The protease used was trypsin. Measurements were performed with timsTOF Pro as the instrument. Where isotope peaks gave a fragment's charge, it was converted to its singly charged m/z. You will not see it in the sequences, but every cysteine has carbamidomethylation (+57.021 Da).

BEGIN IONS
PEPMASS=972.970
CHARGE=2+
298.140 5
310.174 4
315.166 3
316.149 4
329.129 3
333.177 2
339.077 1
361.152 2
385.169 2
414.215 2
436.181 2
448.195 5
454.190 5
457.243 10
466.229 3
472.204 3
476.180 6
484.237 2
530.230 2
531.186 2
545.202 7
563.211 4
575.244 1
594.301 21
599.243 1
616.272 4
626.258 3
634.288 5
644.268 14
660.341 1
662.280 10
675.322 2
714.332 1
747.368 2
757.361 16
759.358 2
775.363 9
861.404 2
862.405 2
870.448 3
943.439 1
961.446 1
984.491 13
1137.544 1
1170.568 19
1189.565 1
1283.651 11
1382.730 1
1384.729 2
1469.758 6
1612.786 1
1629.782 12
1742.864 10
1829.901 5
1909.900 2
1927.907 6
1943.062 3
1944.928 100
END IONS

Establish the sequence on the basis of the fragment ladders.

Precursor m/z = 972.970, charge = 2+, neutral mass = 1943.925 Da.

y ladder, starting at 19.018 for water plus a proton, read from the C-terminus:
y2 310.174: +291.156 = perhaps K + Y (order unknown)
y3 457.243: +147.069 = F
y4 594.301: +137.058 = H
y5 757.361: +163.060 = Y
y6 870.448: +113.087 = L/I
y7 984.491: +114.043 = N
y8 1170.568: +186.077 = W
y9 1283.651: +113.083 = L/I
y10 1382.730: +99.079 = V
y11 1469.758: +87.028 = S
y12 1629.782: +160.024 = C(+57.02)
y13 1742.864: +113.082 = L/I
y14 1829.901: +87.037 = S
Last y ion to MH+: 115.03 = D

b series, reading in from the N-terminus, initial value a proton (1.007):
b(n) 316.149: +315.142 = perhaps E + W (order unknown)
b(n) 476.180: +160.031 = C(+57.02)
b(n) 563.211: +87.031 = S
b(n) 662.280: +99.069 = V
b(n) 775.363: +113.083 = L/I
b(n) 961.446: +186.083 = W

These singly charged ions give only part of the sequence: DSLCSVLWNLYHF<291.156>. I and L are not distinguished.

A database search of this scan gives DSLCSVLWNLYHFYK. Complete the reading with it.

- YK: calculated 291.158, observed 291.156
Calculated mass 1943.924 Da; observed 1943.925 Da.

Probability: 0.99
Peaks accounted for:
mz,ion
298.140,b3-H2O
310.174,y2
316.149,b3
361.152,SLC internal
414.215,LWN internal
448.195,YHF internal
457.243,y3
476.180,b4
484.237,y7-NH3 2+
545.202,b5-H2O
563.211,b5
594.301,y4
634.288,a6
644.268,b6-H2O
662.280,b6
747.368,a7
757.361,y5
775.363,b7
870.448,y6
943.439,b8-H2O
961.446,b8
984.491,y7
1170.568,y8
1283.651,y9
1382.730,y10
1469.758,y11
1629.782,y12
1742.864,y13
1829.901,y14
1944.928,p